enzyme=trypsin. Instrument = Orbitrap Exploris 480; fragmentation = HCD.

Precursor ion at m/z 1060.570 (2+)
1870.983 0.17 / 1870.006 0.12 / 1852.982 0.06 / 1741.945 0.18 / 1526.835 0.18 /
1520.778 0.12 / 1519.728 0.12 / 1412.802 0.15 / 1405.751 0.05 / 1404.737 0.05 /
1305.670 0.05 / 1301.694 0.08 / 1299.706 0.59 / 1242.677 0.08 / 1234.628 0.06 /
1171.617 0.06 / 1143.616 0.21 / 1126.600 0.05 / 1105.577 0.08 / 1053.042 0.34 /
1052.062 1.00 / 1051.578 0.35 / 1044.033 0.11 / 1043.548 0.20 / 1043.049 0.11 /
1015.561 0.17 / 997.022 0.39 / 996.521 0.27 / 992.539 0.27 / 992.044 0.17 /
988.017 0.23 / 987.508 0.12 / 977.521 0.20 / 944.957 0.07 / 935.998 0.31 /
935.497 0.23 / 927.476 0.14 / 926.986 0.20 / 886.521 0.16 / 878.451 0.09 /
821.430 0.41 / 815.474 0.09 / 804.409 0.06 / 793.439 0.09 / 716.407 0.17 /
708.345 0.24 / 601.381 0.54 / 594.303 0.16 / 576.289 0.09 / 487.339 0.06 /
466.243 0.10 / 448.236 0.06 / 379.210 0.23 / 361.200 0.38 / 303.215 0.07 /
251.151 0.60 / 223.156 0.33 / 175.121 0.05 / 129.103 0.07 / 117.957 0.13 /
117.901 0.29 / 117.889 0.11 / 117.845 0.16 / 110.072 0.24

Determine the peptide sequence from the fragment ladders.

Since the precursor at m/z 1060.570 has charge 2+, its neutral mass is 2119.125 Da.

y ladder as read from the C-terminus, with water plus a proton (19.018) as the base:
y2 303.215: +284.197 = possibly K + R (order not shown)
y4 487.339: +184.124 = possibly A + L/I (order not shown)
y5 601.381: +114.042 = N
y6 716.407: +115.026 = D
y7 815.474: +99.067 = V
y8 886.521: +71.047 = A
y9 1015.561: +129.040 = E
y10 1143.616: +128.055 = Q
y11 1242.677: +99.061 = V
y12 1299.706: +57.029 = G
y13 1412.802: +113.096 = L/I
y14 1526.835: +114.033 = N
y16 1741.945: +215.110 = possibly K + S, or N + T, or Q + S (order not shown)
y17 1870.006: +128.061 = Q
Between the last y ion and the whole peptide (MH+): 250.13 = possibly H + L/I (order not shown)

b series, reading in from the N-terminus, initial value a proton (1.007):
b2 251.151: +250.144 = possibly H + L/I (order not shown)
b3 379.210: +128.059 = Q
b4 466.243: +87.033 = S
b5 594.303: +128.060 = Q
b6 708.345: +114.042 = N
b7 821.430: +113.085 = L/I
b8 878.451: +57.021 = G
b9 977.521: +99.070 = V
b10 1105.577: +128.056 = Q
b11 1234.628: +129.051 = E
b12 1305.670: +71.042 = A
b13 1404.737: +99.067 = V

Putting the steps together: [250.144]QSQNLGVQEAVDN[184.124][284.197]. This is not a full sequence. L is written for L/I.

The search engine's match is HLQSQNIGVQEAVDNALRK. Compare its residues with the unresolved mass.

250.144 = HL (calculated 250.143)
184.124 = AL (calculated 184.121)
284.197 = RK (calculated 284.196)
Total: 2119.113 Da calculated, 2119.125 Da from the precursor.

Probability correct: 0.99
Labelled peaks:
* 110.07 = imm. H
* 129.10 = y1-H2O
* 223.16 = a2
* 251.15 = b2
* 303.22 = y2
* 361.20 = b3-H2O
* 379.21 = b3
* 448.24 = b4-H2O
* 466.24 = b4
* 487.34 = y4
* 576.29 = b5-H2O
* 594.30 = b5
* 601.38 = y5
* 708.35 = b6
* 716.41 = y6
* 793.44 = a7
* 804.41 = b7-NH3
* 815.47 = y7
* 821.43 = b7
* 878.45 = b8
* 886.52 = y8
* 926.99 = y17-NH3++
* 935.50 = y17++
* 936.00 = y17++ 13C
* 977.52 = b9
* 987.51 = b18++
* 988.02 = b18++ 13C
* 992.04 = y18++
* 992.54 = y18++ 13C
* 1015.56 = y9
* 1051.58 = parent-H2O++
* 1052.06 = parent-NH3++
* 1105.58 = b10
* 1126.60 = y10-NH3
* 1143.62 = y10
* 1234.63 = b11
* 1242.68 = y11
* 1299.71 = y12
* 1305.67 = b12
* 1404.74 = b13
* 1405.75 = b13 13C
* 1412.80 = y13
* 1526.84 = y14
* 1741.95 = y16
* 1852.98 = y17-NH3
* 1870.01 = y17